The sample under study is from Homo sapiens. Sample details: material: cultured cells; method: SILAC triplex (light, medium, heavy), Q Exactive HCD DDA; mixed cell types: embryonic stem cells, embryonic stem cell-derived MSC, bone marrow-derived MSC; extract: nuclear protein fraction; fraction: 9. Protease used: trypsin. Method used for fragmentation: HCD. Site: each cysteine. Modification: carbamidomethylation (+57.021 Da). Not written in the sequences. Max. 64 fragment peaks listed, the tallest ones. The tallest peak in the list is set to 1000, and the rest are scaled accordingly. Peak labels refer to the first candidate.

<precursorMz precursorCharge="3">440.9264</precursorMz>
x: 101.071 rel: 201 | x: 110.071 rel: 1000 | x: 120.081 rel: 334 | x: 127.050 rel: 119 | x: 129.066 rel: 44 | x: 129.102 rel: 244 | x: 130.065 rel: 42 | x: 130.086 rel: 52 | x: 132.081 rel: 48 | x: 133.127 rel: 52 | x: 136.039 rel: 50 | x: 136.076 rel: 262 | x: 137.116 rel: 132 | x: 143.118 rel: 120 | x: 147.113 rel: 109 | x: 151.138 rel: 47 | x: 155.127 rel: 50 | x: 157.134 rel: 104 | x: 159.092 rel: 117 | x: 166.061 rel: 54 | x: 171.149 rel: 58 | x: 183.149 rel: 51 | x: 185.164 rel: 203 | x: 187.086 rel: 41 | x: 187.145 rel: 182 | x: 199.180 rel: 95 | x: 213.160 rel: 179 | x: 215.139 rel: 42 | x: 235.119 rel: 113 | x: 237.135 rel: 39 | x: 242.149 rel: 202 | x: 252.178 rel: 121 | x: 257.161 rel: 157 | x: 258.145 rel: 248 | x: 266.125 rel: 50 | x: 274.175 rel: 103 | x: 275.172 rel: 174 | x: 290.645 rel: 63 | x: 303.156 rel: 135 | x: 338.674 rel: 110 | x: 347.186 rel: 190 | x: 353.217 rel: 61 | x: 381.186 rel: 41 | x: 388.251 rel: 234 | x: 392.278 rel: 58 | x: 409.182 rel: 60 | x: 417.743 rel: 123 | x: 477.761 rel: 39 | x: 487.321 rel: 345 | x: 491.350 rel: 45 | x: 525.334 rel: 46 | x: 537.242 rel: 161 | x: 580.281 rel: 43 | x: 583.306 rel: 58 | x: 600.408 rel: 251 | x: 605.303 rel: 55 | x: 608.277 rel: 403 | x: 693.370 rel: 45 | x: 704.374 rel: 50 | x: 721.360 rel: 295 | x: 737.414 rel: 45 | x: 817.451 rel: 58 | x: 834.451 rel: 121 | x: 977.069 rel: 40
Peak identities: y_1 +K = 147.113, y_2 +Q = 275.172, y_3 +L = 388.251, y_4 +V = 487.321, y_5 +I = 600.408, y_9^2+ = 525.334, b_4 = 409.182, b_5 +Q = 537.242, b_6 +A = 608.277, b_7 +L = 721.360, b_8 +I = 834.451, y_1-H2O = 129.102, y_1-NH3 = 130.086, y_2-H2O = 257.161, y_2-NH3 = 258.145, a_4 = 381.186, a_6 = 580.281, a_7 = 693.370, int IV-CO = 185.164, int IV = 213.160, int VH = 237.135, int LQ = 242.149, int HQ = 266.125, immonium Q = 101.071, immonium H = 110.071
Leading candidate: GDVHQALIVLQK
Match probability: 90%
Monoisotopic mass: 1319.7561 Da
Error: +0.9 ppm
Share of listed intensity explained: 58%
Cleavages seen: 9 of 11
Observed mass: 1319.757 Da
Order not fixed by the main ion series: G1-V3